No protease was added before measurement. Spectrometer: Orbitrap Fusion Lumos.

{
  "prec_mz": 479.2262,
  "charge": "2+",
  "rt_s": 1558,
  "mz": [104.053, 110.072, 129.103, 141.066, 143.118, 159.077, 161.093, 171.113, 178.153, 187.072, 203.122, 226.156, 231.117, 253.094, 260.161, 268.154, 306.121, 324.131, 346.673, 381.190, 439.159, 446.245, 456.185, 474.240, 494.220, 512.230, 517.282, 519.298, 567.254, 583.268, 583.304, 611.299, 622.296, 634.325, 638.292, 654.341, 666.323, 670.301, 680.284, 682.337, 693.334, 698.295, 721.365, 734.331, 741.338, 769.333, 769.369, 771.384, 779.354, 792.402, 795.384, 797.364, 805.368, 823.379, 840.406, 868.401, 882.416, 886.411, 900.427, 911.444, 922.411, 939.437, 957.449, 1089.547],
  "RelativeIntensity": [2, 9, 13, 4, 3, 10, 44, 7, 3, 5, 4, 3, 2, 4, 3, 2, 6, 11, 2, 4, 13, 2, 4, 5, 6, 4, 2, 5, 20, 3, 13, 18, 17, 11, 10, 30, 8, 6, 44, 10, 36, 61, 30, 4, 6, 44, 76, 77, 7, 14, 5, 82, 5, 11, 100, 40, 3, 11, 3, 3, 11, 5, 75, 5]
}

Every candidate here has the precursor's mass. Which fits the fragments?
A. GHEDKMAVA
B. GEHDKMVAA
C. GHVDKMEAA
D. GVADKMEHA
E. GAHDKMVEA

Option B, GEHDKMVAA.

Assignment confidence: 99%
Peak annotations: M immonium = 104.053, H immonium = 110.072, internal VA-CO = 143.118, a2 = 159.077, y2 = 161.093, internal VA = 171.113, b2 = 187.072, internal MV-CO = 203.122, internal MV = 231.117, internal HD = 253.094, y3 = 260.161, b3-H2O = 306.121, b3 = 324.131, internal HDK = 381.190, b4 = 439.159, internal DKMV = 474.240, internal HDKM = 512.230, y5 = 519.298, b5 = 567.254, y6 = 634.325, a6 = 670.301, b6-H2O = 680.284, b6 = 698.295, a7 = 769.369, y7 = 771.384, b7-H2O = 779.354, b7 = 797.364, a8 = 840.406, b8 = 868.401, y8-H2O = 882.416, y8 = 900.427, precursor = 957.449